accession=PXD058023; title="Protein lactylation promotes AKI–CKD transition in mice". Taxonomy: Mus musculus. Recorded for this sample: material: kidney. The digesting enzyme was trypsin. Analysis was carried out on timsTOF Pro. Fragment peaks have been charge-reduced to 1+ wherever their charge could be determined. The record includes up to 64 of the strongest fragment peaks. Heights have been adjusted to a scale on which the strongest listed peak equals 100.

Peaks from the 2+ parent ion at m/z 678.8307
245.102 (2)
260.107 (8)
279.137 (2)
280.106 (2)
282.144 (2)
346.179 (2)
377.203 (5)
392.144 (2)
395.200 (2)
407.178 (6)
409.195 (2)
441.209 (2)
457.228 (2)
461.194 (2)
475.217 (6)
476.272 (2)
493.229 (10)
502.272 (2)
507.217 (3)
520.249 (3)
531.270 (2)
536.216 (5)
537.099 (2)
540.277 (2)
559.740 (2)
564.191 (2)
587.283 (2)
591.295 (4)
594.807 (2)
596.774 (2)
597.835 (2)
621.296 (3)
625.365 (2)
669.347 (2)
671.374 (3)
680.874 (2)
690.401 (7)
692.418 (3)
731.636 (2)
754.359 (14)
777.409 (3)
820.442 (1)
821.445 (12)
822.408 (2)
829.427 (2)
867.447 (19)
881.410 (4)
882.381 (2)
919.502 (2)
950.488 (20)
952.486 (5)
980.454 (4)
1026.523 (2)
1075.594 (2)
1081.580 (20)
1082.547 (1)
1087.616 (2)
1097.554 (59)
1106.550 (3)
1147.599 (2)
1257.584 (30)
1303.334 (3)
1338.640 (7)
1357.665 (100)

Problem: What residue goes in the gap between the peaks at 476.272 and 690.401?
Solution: Observed difference: 214.129. Matching residue: lysine (K) with hydroxyisobutyrylation. Residue mass: 214.132.

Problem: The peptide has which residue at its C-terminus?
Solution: K, lysine.

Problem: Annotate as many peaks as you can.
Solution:
- y3 +TEK, 377.203
- y4 +V, 476.272
- y5 +K[hydroxyisobutyryl], 690.401
- y6 +M, 821.445
- y7 +E, 950.488
- y8 +F, 1097.554
- y9 +C[Carbamidomethyl], 1257.584
- b2 +VC[Carbamidomethyl], 260.107
- b3 +F, 407.178
- b4 +E, 536.216
- b7 +MK[hydroxyisobutyryl]V, 980.454
- y8-H2O²⁺, 540.277
- b9-H2O²⁺, 596.774

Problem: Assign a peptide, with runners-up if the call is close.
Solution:
1. VC[Carbamidomethyl]FEMK[hydroxyisobutyryl]VTEK (90%)